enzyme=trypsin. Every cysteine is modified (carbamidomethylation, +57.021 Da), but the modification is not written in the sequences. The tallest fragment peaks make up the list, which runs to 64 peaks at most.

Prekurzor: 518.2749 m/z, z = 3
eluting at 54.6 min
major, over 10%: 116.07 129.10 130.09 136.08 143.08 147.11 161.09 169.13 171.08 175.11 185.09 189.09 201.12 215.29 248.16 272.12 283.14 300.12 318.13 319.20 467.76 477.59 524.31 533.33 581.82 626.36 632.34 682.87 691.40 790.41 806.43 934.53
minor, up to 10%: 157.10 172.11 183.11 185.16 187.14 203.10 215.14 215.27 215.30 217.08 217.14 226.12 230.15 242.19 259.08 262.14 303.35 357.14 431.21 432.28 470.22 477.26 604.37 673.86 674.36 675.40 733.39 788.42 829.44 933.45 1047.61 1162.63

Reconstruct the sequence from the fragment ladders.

With a charge of 3+, the precursor at m/z 518.2749 amounts to 1551.803 Da as a neutral molecule.

y series | from C-terminus | start H2O + H+ (19.018):
y1 147.11: +128.09 = K
y2 248.16: +101.05 = T
y3 319.20: +71.04 = A
y4 432.28: +113.08 = L/I
y5 533.33: +101.05 = T
y6 604.37: +71.04 = A
y7 691.40: +87.03 = S
y8 806.43: +115.03 = D
y9 934.53: +128.10 = K
y10 1047.61: +113.08 = L/I
y11 1162.63: +115.02 = D
Mass difference, last y ion to MH+: 390.18 = a stretch of undetermined residues

From these steps alone: [390.18 Da]DLKDSATLATK. L = Leu or Ile.

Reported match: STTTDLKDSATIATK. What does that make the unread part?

390.18 Da is STTT, whose residues add up to 390.175.
The peptide's calculated mass is 1551.799 Da.

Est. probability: 99%
Fragment annotation: y1 (147.11) | y2 (248.16) | y3 (319.20) | y4 (432.28) | y5 (533.33) | y6 (604.37) | y7 (691.40) | y8 (806.43) | y9 (934.53) | y9^2 (467.76) | y10 (1047.61) | y10^2 (524.31) | y11 (1162.63) | y11^2 (581.82) | y12^2 (632.34) | y13^2 (682.87) | y14^2 (733.39) | b2 (189.09) | y1-18 (129.10) | y1-17 (130.09) | y2-18 (230.15) | y2-17^2 (116.07) | y8-18 (788.42) | y13-18^2 (673.86) | b2-18 (171.08) | b3-18 (272.12) | a2 (161.09) | a3 (262.14) | internal TT-28 (175.11) | internal TT-18 (185.09) | internal TI-28 (187.14) | internal TT (203.10) | internal TI (215.14) | internal TD (217.08) | internal LK (242.19) | internal TTD-18 (300.12) | internal TTD (318.13) | internal TTDL (431.21) | y13-18^2 iso1 (674.36)